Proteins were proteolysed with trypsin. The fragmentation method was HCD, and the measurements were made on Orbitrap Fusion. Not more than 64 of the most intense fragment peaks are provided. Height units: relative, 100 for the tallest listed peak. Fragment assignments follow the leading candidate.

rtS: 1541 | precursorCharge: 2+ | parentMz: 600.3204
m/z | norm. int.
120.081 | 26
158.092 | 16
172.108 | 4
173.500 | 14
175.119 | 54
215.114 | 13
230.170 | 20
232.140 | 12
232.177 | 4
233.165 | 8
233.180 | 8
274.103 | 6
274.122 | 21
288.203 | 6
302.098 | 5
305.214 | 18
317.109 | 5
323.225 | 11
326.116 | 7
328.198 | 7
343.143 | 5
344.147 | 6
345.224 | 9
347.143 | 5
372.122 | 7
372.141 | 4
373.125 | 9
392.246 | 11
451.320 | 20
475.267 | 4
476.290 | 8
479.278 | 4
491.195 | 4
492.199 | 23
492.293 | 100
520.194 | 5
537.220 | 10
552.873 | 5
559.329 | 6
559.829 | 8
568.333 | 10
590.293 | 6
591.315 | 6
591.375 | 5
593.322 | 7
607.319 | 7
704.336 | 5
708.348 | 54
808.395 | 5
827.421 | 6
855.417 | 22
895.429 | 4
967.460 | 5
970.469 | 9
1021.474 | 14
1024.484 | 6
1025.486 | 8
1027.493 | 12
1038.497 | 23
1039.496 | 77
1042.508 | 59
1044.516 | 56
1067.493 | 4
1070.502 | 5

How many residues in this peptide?
Length: 8 residues.

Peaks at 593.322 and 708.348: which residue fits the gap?
Between the peaks lies a gap of 115.026, matching aspartate (D), for which the residue mass is 115.027.

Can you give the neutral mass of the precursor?
1198.626 Da, i.e. (m/z − 1.00728) × 2.

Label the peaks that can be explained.
y1 +R	175.119
y2 +G	232.140
y3 +I	345.224
y4 +F	492.293
y5 +D	607.319
y7 +SN	808.395
b1 +(tmtpro)-S	392.246
b2 +S	479.278
b3 +N	593.322
b4 +D	708.348
b5 +F	855.417
y1-NH3	158.092
y2-NH3	215.114
y3-NH3	328.198
y4-NH3	475.267
y5-NH3	590.293
y6-NH3	704.336
a5	827.421
precursor-H2O^2+	591.315
internal SND	317.109
imm F	120.081
intact tag	305.214

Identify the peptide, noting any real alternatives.
(tmtpro)-SSNDFIGR (prob. 99%)